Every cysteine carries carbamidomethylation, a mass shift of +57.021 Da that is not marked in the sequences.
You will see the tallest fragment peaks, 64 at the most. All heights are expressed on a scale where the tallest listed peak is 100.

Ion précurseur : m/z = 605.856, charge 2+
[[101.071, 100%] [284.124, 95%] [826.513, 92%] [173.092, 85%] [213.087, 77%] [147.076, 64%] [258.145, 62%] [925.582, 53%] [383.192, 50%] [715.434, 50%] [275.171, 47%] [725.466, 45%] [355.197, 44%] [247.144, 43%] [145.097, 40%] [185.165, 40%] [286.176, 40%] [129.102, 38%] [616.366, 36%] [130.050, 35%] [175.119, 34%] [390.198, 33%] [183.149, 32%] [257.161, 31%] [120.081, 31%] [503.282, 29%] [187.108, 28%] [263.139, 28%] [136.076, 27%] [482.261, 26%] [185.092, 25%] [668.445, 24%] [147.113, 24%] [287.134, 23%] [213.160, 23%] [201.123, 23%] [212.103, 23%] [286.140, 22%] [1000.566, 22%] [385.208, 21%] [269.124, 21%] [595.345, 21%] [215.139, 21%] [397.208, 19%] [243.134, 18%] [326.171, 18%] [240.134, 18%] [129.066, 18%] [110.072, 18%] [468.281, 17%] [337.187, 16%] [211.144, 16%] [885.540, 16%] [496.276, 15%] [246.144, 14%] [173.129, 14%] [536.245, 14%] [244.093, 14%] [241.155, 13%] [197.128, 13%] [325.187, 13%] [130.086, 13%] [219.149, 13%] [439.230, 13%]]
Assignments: y1 +K (147.113); y2 +Q (275.171); y3 +D (390.198); y4 +I (503.282); y5 +I (616.366); y6 +V (715.434); y8 +AV (885.540); y9 +D (1000.566); b2 +LP (211.144); b3 +D (326.171); b4 +A (397.208); b5 +V (496.276); b6 +V (595.345); y1-H2O (129.102); y1-NH3 (130.086); y2-H2O (257.161); y2-NH3 (258.145); a2 (183.149); a5 (468.281); int PDA (284.124); int DAV (286.140); int PDAV (383.192); int DAVV (385.208); int PDAVV (482.261); imm(Q) (101.071)
Ranked matches:
- LPDAVVIIDQK (0.99)
Calculated mass: 1209.6969 Da; Intensity explained: 42%; Cleavages seen: 9 of 10; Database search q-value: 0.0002

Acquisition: This sample is of Synechococcus elongatus PCC 7942 = FACHB-805 origin. Experimental condition: strain: PCC 7942; material: isolated thylakoid membranes; genotype: wild type; medium: BG11; treatment: growth light (40 µmol photons m-2 s-1); time: 14 days. Enzyme used for proteolysis: trypsin. Data acquired on Q Exactive.